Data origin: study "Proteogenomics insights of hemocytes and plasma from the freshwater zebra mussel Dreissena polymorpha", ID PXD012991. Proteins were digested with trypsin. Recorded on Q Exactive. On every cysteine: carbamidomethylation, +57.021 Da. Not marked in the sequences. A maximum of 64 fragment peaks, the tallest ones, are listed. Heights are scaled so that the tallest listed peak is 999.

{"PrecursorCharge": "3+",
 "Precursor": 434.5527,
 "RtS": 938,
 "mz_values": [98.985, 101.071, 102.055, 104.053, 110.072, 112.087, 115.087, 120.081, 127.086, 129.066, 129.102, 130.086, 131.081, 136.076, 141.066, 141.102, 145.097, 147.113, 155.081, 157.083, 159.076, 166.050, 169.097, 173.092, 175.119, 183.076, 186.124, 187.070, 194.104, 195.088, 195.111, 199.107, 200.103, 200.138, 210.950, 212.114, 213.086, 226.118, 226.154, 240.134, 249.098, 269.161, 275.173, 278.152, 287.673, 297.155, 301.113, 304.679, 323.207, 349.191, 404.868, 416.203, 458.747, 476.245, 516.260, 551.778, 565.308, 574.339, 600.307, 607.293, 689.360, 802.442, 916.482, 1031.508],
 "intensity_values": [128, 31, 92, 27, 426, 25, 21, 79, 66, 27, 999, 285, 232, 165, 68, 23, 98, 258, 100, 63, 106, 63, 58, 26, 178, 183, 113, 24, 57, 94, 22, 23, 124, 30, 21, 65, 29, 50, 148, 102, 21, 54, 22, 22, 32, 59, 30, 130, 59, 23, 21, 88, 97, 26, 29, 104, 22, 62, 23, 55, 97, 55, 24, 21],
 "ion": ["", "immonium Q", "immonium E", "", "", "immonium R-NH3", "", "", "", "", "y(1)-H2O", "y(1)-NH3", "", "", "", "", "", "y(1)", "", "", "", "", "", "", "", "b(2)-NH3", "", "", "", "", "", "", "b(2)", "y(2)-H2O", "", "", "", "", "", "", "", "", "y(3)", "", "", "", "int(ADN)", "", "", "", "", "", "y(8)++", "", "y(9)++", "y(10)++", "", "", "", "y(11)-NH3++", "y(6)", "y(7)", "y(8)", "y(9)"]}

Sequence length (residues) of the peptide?
Its length is 12 residues.

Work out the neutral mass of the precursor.
1300.636 Da, found by subtracting 1.00728 from the m/z and multiplying the difference by 3.

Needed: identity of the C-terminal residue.
The residue is lysine (K).

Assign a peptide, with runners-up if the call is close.
AQADNLEREGAK
Probability: 99%